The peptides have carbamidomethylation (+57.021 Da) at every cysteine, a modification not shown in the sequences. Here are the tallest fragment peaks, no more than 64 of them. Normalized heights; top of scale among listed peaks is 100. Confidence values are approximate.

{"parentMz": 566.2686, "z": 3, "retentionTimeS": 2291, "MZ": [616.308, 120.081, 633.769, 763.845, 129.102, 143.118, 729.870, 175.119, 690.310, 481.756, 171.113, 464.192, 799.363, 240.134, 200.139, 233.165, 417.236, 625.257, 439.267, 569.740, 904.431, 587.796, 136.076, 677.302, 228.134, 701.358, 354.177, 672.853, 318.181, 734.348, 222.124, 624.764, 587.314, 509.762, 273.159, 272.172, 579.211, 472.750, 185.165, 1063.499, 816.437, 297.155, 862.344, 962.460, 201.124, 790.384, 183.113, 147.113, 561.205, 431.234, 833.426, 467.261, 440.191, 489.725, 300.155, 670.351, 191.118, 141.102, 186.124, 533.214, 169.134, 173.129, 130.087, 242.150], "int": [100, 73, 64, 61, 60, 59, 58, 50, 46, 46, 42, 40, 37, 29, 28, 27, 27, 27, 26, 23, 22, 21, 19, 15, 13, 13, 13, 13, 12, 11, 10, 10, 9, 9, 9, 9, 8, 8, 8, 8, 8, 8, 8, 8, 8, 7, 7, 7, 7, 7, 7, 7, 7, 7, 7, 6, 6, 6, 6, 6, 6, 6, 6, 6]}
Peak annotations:
120.081  immonium F
143.118  a2
171.113  b2
175.119  y1
242.150  internal IQ
318.181  b3
440.191  y7++
464.192  y3
489.725  y8++
561.205  y4-H2O
569.740  y9++
624.764  y10-H2O++
625.257  y10-NH3++
633.769  y10++
690.310  y11++
763.845  y12++
799.363  y13++
862.344  y7-NH3
Peptide call: VAFIQCVGSRDCER
Confidence: secure
Modified residues: only the fixed ones
Molecular formula: C69H113N23O23S2
Precursor mass error: +1.1 ppm
Share of listed intensity explained: 44%
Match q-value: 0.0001
Residues whose order the peaks leave open: G8-D11, C12-E13

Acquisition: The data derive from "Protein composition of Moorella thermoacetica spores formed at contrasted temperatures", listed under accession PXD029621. Sample origin: Moorella thermoacetica ATCC 39073. Digested with trypsin. The fragmentation method was HCD, and the measurements were made on Exactive Plus.